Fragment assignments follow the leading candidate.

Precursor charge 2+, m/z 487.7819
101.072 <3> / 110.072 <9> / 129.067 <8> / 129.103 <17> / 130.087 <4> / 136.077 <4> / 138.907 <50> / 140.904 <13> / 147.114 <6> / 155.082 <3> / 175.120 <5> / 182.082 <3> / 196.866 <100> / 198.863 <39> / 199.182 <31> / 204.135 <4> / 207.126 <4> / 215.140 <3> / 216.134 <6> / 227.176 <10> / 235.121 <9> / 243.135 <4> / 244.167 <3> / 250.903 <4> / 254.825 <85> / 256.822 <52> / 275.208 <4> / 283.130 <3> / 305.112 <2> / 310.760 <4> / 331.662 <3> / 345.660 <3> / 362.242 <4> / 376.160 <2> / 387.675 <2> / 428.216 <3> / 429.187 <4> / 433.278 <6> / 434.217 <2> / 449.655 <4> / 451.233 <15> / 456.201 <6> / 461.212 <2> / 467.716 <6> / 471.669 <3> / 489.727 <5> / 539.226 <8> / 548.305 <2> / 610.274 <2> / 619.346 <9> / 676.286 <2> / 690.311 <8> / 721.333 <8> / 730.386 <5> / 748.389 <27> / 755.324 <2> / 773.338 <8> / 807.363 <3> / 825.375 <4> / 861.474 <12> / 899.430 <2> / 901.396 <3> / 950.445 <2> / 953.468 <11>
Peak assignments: [(129.103, "y1-18"), (130.087, "y1-17"), (147.114, "y1"), (199.182, "a2"), (227.176, "b2"), (275.208, "y2"), (362.242, "y3"), (433.278, "y4"), (548.305, "y5"), (619.346, "y6"), (748.389, "y7"), (861.474, "y8")]
ID: ILEADASKK - very strong
Modifications: none; Chemical formula: C42H75N11O15; Monoisotopic mass: 973.5444 Da; Intensity explained: 19%; Source protein: Large ribosomal subunit protein mL38 (CAALFM_C203560CA, Q5AHD3); Residues: 80-88; Observed mass: 973.549 Da

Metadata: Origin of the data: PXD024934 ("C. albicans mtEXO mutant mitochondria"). The specimen is from Candida albicans. Conditions of this sample: material: isolated mitochondria; extract: FASP trypsin digest. Proteolytic enzyme: trypsin. Mass spectrometer: LTQ Orbitrap Elite. Fragmentation method: HCD.